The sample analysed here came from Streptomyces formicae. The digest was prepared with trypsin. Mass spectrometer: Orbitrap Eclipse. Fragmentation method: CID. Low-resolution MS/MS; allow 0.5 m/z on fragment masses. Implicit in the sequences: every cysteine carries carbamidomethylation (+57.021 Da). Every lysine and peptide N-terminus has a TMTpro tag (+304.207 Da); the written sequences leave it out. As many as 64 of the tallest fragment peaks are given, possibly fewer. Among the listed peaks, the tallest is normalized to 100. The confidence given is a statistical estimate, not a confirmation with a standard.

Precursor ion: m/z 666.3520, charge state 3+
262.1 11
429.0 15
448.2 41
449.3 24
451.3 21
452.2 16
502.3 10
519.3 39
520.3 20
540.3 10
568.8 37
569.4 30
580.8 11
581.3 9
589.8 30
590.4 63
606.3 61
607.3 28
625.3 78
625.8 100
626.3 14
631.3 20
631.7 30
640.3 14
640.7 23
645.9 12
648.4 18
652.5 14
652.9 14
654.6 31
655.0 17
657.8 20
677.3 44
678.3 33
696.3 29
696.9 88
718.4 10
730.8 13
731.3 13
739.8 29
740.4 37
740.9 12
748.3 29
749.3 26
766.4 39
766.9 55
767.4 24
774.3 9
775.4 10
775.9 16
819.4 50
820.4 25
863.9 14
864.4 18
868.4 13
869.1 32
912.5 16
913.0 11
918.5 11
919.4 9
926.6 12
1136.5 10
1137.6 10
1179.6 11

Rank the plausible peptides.
LANDTPYGLAASAWSR
Confidence: 99%

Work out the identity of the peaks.
262.1 y2 | 448.2 y3 | 519.3 y4 | 606.3 y5 | 677.3 y6 | 748.3 y7 | 918.5 y9 | 589.8 y11 2+ | 640.7 y12 2+ | 718.4 b4 | 819.4 b5 | 1136.5 b8 | 568.8 b8 2+ | 625.8 b9 2+ | 696.3 b11 2+ | 740.4 b12 2+ | 775.9 b13 2+ | 868.4 b14 2+ | 912.5 b15 2+ | 502.3 y4-NH3 | 580.8 y11-H2O 2+ | 766.4 b13-H2O 2+ | 607.3 y5 isotope | 820.4 b5 isotope

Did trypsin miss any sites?
No missed cleavages.

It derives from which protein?
Gamma-aminobutyraldehyde dehydrogenase (J4032_08570, A0ABY3WG90), residues 412 to 427; the same sequence is also encoded elsewhere (other genes: 1).

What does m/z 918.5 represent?
The ion y9 accounts for m/z 918.5: the last 9 residues (GLAASAWSR), charge 1+.

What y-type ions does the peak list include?
y2, y3, y4, y5, y6, y7, y9, y11 and y12.